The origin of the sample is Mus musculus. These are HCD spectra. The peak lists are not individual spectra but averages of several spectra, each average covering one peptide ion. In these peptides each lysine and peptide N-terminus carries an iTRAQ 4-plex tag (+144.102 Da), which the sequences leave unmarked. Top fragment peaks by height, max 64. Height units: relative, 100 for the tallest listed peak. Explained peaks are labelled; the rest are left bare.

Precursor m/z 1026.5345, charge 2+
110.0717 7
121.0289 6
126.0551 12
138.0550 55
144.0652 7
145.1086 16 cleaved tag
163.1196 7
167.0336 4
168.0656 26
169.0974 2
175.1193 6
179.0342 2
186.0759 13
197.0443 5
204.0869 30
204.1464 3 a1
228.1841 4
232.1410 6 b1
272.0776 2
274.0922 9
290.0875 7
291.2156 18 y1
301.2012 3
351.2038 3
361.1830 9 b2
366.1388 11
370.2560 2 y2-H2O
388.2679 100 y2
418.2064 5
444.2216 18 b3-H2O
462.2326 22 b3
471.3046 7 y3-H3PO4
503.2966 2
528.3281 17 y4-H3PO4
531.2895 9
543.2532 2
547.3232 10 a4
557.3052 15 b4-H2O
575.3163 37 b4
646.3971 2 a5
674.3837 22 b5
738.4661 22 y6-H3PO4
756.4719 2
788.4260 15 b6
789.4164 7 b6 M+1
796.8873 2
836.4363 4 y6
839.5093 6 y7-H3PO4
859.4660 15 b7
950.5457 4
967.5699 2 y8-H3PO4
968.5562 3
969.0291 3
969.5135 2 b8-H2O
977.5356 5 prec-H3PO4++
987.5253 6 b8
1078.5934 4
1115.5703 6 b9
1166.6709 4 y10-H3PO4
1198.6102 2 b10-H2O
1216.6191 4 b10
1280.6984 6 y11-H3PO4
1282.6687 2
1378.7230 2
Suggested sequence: SETLVNAQQTPLGT(+79.97)PK
Probability: 99%
Close rivals: none close
PTMs: phosphorylation on T14; Calculated monoisotopic mass: 2051.0544 Da; Intensity explained: 61%; Bonds covered: 12 of 15; Source protein: Paralemmin-1 (Palm, Q9Z0P4); Residues: 132-147; Order taken from the database: P11-T14